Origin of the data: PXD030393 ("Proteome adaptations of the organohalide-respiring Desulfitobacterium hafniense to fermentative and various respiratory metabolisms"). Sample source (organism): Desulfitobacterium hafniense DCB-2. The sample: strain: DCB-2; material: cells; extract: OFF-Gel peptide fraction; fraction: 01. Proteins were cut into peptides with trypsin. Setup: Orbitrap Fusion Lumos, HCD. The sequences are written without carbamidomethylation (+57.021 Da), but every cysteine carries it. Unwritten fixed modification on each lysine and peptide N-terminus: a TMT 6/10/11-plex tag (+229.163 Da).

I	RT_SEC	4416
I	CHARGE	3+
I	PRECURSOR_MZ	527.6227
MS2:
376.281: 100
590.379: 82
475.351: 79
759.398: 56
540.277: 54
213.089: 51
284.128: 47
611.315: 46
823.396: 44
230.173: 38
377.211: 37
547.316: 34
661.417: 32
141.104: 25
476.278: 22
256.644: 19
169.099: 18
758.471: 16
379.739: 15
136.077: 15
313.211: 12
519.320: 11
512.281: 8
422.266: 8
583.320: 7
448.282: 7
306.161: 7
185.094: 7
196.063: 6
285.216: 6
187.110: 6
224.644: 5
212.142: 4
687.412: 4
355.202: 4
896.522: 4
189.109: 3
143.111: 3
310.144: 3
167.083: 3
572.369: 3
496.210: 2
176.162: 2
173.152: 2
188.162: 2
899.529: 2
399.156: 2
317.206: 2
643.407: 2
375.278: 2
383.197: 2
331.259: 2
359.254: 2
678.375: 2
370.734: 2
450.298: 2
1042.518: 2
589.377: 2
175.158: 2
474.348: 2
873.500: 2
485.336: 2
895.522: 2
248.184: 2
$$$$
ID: M[Oxidation]YAPDPADVK [0.99]
Calculated mass: 1579.8322 Da
Precursor neutral mass: 1579.846 Da
Matched peaks:
* 376.28 = y(1)
* 475.35 = y(2)
* 590.38 = y(3)
* 661.42 = y(4)
* 758.47 = y(5)
* 379.74 = y(5) 2+
* 873.50 = y(6)
* 377.21 = b(1)
* 540.28 = b(2)
* 611.32 = b(3)
* 823.40 = b(5)
* 359.25 = y(1)-NH3
* 572.37 = y(3)-H2O
* 643.41 = y(4)-H2O
* 370.73 = y(5)-H2O 2+
* 476.28 = b(2)-CH4SO
* 547.32 = b(3)-CH4SO
* 759.40 = b(5)-CH4SO
* 1042.52 = b(8)-CH4SO
* 512.28 = a(2)
* 583.32 = a(3)
* 141.10 = int(AP-CO)
* 169.10 = int(AP)
* 185.09 = int(PD-CO)
* 213.09 = int(PD)
* 284.13 = int(APD)
* 310.14 = int(PDP)
* 383.20 = int(PADV)
* 399.16 = int(DPAD)
* 496.21 = int(PDPAD)
* 136.08 = imm. Y
* 230.17 = whole tag